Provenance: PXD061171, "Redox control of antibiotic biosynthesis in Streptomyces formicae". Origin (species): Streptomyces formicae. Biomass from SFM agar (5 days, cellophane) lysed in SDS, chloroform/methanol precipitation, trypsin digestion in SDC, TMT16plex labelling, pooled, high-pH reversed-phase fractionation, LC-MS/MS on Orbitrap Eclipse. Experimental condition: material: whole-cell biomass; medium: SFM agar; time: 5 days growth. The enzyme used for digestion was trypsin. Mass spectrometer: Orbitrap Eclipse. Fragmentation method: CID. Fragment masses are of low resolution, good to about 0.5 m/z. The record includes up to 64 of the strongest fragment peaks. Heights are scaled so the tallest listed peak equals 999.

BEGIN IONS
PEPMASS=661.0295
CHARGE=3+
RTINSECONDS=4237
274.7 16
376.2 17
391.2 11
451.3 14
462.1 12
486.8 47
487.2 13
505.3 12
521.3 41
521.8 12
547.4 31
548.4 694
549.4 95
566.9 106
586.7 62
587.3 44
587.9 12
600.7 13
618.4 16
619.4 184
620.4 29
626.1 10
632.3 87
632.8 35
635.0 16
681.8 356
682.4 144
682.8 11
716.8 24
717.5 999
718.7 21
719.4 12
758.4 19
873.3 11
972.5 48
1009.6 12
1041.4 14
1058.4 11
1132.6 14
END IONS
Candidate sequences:
* (+304.21)-APEGVDVC(+57.02)MVAPK(+304.21) (almost certain)
Precursor error: -0.1 ppm | Explained intensity: 80% | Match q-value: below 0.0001 | Protein match: Ketol-acid reductoisomerase (NADP(+)) (ilvC, A0A291QG73) | Protein's organism: Streptomyces formicae | Residues the ladder does not order: A1-V7, P12-K13
Fragment annotation: 548.4 y2, 619.4 y3, 1009.6 y6, 972.5 b7, 486.8 b7 2+, 1132.6 b8, 566.9 b8 2+, 632.3 b9 2+, 681.8 b10 2+, 717.5 b11 2+, 549.4 y2 iso1, 620.4 y3 iso1